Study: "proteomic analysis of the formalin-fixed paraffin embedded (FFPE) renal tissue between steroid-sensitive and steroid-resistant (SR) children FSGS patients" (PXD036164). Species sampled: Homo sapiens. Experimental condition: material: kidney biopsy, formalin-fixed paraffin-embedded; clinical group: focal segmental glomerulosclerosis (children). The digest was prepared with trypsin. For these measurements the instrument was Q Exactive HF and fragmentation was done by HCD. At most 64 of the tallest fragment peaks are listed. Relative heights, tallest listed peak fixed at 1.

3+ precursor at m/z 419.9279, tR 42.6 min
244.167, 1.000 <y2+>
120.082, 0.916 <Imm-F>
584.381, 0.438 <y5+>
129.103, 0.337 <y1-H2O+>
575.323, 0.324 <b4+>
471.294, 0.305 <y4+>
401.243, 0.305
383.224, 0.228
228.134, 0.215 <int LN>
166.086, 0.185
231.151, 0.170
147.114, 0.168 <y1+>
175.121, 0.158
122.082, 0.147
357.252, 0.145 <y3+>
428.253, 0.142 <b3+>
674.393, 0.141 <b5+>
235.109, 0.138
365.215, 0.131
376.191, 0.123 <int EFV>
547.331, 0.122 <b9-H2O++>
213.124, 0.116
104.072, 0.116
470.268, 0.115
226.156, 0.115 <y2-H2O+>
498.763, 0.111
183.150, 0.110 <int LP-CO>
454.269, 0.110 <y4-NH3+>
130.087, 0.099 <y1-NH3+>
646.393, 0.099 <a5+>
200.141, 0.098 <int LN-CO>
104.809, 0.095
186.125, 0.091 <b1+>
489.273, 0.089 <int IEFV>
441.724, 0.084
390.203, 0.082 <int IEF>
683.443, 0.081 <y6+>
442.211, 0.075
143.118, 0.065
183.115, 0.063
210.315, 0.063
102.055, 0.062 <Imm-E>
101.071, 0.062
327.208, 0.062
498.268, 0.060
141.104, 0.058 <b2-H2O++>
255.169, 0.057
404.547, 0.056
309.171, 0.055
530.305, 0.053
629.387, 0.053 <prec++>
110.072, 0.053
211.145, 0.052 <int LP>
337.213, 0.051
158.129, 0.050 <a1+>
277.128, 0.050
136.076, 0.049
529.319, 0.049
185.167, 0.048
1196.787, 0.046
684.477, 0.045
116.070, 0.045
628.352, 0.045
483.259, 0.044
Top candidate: [Carbamidomethyl]-KIEFVLNLPK [probable]; K[Carbamidomethyl]IEFVLNLPK [outside chance]
Formula: C60H100N14O15
Calculated monoisotopic mass: 1256.7493 Da
Mass error: +10.0 ppm
Explained intensity: 63%
Backbone bonds with an ion: 8 of 9
Observed mass: 1256.762 Da
Order not fixed by the main ion series: I2-E3